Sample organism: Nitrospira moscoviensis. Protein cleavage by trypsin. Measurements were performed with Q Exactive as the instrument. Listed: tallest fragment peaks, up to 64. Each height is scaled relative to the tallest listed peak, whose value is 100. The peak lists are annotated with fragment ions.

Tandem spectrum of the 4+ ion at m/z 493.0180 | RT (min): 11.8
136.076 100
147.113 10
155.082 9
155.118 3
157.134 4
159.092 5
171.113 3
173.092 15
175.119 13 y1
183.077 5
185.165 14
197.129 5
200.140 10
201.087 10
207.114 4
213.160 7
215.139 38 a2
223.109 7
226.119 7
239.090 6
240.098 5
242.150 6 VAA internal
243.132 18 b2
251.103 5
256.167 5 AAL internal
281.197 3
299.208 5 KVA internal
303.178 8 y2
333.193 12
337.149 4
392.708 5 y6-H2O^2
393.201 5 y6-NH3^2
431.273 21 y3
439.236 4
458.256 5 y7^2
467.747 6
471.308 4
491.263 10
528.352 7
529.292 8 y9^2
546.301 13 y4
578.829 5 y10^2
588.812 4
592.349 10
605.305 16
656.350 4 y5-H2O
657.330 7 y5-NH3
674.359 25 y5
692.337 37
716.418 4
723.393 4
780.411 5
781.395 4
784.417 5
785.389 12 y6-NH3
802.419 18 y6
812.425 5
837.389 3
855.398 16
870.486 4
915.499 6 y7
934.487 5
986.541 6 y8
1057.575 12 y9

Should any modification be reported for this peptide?
None to report.

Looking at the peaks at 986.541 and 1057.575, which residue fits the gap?
Gap: 71.034 | Match: alanine (A) | Residue mass: 71.037

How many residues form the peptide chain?
The peptide has 17 residues.

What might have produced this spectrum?
LEAEQNKVAALQQDKQR
P(correct): 0.99